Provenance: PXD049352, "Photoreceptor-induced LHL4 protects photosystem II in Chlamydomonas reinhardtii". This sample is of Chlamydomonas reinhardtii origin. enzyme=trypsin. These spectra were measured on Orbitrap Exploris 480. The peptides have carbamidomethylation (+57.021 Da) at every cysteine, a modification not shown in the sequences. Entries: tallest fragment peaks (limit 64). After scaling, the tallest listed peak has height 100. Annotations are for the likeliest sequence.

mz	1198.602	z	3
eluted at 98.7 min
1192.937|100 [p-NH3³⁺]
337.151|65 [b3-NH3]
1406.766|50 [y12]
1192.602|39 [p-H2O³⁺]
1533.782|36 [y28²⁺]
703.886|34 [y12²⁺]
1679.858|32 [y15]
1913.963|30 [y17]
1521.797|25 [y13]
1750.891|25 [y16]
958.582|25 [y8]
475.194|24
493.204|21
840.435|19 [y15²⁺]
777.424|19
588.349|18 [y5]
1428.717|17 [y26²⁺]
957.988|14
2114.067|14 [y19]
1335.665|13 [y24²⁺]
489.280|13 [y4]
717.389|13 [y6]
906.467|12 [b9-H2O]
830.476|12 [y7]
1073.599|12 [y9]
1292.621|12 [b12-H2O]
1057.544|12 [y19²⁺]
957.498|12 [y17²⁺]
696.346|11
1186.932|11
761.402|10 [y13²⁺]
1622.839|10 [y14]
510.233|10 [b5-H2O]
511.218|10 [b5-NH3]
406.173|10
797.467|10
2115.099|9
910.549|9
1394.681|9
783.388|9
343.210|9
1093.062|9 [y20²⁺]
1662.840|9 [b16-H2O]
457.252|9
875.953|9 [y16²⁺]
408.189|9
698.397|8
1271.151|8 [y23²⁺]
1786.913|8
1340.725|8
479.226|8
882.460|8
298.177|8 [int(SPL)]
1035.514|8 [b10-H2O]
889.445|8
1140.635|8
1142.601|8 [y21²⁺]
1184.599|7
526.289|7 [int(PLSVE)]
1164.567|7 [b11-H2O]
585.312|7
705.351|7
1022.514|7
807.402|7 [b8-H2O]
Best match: QPQSSPLSVEEQVASLYAGTN(deam)GYLDKLEVSQVR - 99%
Modifications: deamidation on N21 | Chemical formula: C156H249N41O56 | Share of listed intensity explained: 74% | Source protein: ATP synthase subunit alpha, chloroplastic (atpA, P26526) | Protein positions: 423-455 | Organism: Chlamydomonas reinhardtii | Neutral mass: 3592.784 Da